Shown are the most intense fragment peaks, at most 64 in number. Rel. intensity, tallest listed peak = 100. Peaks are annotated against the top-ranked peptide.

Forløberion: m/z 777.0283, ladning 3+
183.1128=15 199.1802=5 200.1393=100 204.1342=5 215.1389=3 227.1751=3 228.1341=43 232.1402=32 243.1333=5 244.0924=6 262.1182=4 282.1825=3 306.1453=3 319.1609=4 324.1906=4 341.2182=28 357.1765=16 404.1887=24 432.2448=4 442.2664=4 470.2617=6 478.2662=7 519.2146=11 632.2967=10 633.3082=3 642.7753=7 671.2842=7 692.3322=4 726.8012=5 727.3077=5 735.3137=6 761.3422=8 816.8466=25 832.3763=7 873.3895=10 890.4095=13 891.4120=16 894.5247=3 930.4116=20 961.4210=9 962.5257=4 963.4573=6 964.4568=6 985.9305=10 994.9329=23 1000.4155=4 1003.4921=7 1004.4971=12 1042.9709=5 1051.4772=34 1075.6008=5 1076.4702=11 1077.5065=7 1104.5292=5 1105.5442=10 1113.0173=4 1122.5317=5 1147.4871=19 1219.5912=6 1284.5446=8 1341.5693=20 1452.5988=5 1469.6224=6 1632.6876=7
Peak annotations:
  232.1402 y2+
  404.1887 y4+
  519.2146 y5+
  632.2967 y6+
  761.3422 y7+
  832.3763 y8+
  961.4210 y9+
  1147.4871 y11+
  1284.5446 y12+
  642.7753 y12++
  1341.5693 y13+
  671.2842 y13++
  1469.6224 y14+
  735.3137 y14++
  1632.6876 y15+
  816.8466 y15++
  873.3895 y16++
  930.4116 y17++
  994.9329 y18++
  1051.4772 y19++
  228.1341 b2+
  341.2182 b3+
  470.2617 b4+
  1452.5988 y14-NH3+
  726.8012 y14-NH3++
  985.9305 y18-H2O++
  324.1906 b3-NH3+
  200.1393 a2+
  442.2664 a4+
  199.1802 internal-LL-CO
  215.1389 internal-LE-CO
  227.1751 internal-LL
  243.1333 internal-LE
  244.0924 internal-EN
  357.1765 internal-LEN
  727.3077 y14-NH3++ 13C
Top candidate: NLLENIYQGHADEAEIDGDGR
Posterior probability: 99%
Chemical formula: C97H149N29O38
Calculated mass: 2328.0618 Da
Error: +0.5 ppm
Share of listed intensity explained: 75%
Bond coverage: 16 of 20
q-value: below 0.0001
Protein match: Transcriptional regulator MraZ (mraZ, A1AZK0)
Protein positions: 82-102
Organism: Paracoccus denitrificans
Observed mass: 2328.063 Da
Looks chimeric with: ADFNTIDDLDLDGK (2+), giving y2+ 204.1342, y3+ 319.1609, y4+ 432.2448, y8+ 890.4095, y9+ 1003.4921

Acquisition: Sample species: Paracoccus denitrificans SD1. Sample details: material: cells. Protease used: trypsin. The peptide ions were fragmented by HCD; the mass spectrometer was Orbitrap Exploris 480.